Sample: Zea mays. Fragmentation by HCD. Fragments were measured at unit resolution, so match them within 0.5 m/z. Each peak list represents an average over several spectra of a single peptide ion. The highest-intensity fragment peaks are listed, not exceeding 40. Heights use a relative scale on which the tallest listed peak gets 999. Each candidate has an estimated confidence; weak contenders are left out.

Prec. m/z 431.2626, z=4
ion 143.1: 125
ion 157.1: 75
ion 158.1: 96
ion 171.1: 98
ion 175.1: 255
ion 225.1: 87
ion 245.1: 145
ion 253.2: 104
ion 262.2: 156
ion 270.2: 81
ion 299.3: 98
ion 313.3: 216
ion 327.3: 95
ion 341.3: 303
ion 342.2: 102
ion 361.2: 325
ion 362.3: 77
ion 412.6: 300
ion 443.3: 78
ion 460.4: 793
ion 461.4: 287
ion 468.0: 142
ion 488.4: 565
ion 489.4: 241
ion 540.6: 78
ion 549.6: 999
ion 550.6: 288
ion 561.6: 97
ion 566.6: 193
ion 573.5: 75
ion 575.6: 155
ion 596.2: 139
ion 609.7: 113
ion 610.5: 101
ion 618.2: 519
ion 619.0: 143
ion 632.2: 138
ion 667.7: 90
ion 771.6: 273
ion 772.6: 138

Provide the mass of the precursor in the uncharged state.
In daltons, 1721.021, from (m/z − 1.00728) × 4.

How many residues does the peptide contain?
Peptide length = 15 residues.

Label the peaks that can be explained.
y10++	549.6
y4	460.4
b4	488.4
y11++	618.2
y3	361.2
b3	341.3
y11+++	412.6
y4 13C	461.4
y7	771.6
y1	175.1
b4 13C	489.4
b5++ or a3	313.3
b10-H2O++	566.6
y2	262.2
b10++	575.6
y7 13C	772.6
b11++	632.2
b2-NH3	253.2
b3++	171.1
y1-NH3	158.1
b2	270.2
y4-NH3	443.3
y10-H2O++	540.6
y3 13C	362.3
y5	573.5
y1-H2O	157.1

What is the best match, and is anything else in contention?
RLAFHGLRPTLVVSR
Estimated confidence: near certain, 99%

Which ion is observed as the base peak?
For m/z 549.6, the assignment is y10++: the last 10 residues (GLRPTLVVSR), charge 2+.